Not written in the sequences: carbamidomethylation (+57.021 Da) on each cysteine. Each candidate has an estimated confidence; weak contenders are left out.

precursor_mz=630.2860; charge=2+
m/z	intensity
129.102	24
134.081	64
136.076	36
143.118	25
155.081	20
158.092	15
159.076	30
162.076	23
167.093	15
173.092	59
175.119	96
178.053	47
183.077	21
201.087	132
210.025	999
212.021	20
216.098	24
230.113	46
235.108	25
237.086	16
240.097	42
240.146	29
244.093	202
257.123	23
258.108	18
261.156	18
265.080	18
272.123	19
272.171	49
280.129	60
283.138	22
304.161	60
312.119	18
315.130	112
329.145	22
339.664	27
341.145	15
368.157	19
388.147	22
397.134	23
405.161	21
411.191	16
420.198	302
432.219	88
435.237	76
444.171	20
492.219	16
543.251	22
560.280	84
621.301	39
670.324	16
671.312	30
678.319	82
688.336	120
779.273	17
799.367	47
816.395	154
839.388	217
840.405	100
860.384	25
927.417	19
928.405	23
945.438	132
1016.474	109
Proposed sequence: (+43.01)-AEAEQQQQER (probable, 85%)
Modifications: carbamylation on the N-terminus
Monoisotopic mass: 1258.5538 Da
Precursor mass error: +2.9 ppm
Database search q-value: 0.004
Species: Homo sapiens
Annotated peaks: y(1)-NH3 (158.092) | y(1) (175.119) | a(2) (216.098) | b(2) (244.093) | y(2) (304.161) | b(3) (315.130) | internal AEQ (329.145) | y(3) (432.219) | b(4) (444.171) | y(4)-NH3 (543.251) | y(4) (560.280) | y(5)-H2O (670.324) | y(5)-NH3 (671.312) | y(5) (688.336) | y(6)-NH3 (799.367) | y(6) (816.395) | y(7)-NH3 (928.405) | y(7) (945.438) | y(8) (1016.474)

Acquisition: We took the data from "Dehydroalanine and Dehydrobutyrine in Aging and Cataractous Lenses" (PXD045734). The sample comes from Homo sapiens. Sample conditions: material: lens fiber cells; extract: urea-insoluble fraction; lens region: inner nucleus. Digested with trypsin. MS2 spectra: HCD, acquired on Q Exactive.